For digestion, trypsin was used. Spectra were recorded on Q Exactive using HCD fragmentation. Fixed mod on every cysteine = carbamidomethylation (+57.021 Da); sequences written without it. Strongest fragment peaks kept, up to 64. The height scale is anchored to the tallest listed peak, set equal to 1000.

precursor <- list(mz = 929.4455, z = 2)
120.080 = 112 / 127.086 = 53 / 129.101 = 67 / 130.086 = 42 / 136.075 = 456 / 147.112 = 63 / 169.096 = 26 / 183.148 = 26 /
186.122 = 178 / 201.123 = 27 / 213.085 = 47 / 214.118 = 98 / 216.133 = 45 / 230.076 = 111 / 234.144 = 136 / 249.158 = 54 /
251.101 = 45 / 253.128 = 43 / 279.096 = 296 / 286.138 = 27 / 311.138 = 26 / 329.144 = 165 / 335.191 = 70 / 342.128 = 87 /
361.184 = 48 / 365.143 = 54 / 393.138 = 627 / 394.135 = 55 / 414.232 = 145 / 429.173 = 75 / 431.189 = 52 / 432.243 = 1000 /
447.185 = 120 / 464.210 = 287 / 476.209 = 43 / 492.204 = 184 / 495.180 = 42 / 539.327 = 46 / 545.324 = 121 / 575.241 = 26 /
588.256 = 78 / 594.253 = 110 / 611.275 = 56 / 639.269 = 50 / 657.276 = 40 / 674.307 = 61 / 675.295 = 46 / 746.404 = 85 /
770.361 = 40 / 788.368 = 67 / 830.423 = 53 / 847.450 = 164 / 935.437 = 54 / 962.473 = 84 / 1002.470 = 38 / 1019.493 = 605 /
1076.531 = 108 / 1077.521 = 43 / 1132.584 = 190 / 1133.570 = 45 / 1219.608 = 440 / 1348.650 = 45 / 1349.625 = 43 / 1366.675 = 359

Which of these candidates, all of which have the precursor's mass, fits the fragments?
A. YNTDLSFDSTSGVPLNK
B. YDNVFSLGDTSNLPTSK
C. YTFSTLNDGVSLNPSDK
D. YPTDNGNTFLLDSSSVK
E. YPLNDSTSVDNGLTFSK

Answer: B
Counting the matched b and y ions gives 1 for A, 16 for B, 1 for C, 1 for D and 2 for E.

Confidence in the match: confident, 99%
Fragment matches:
- 120.080: F immonium
- 129.101: y1-H2O
- 130.086: y1-NH3
- 136.075: Y immonium
- 147.112: y1
- 186.122: internal NV-CO
- 201.123: internal SL
- 214.118: internal NV
- 216.133: y2-H2O
- 230.076: internal DN
- 234.144: y2
- 251.101: a2
- 279.096: b2
- 286.138: internal LGD
- 329.144: internal DNV
- 335.191: y3
- 361.184: internal NVF
- 365.143: a3
- 393.138: b3
- 414.232: y4-H2O
- 432.243: y4
- 464.210: a4
- 476.209: internal DNVF
- 492.204: b4
- 545.324: y5
- 611.275: a5
- 639.269: b5
- 746.404: y7
- 830.423: y8-NH3
- 847.450: y8
- 962.473: y9
- 1002.470: y10-NH3
- 1019.493: y10
- 1132.584: y11
- 1219.608: y12
- 1366.675: y13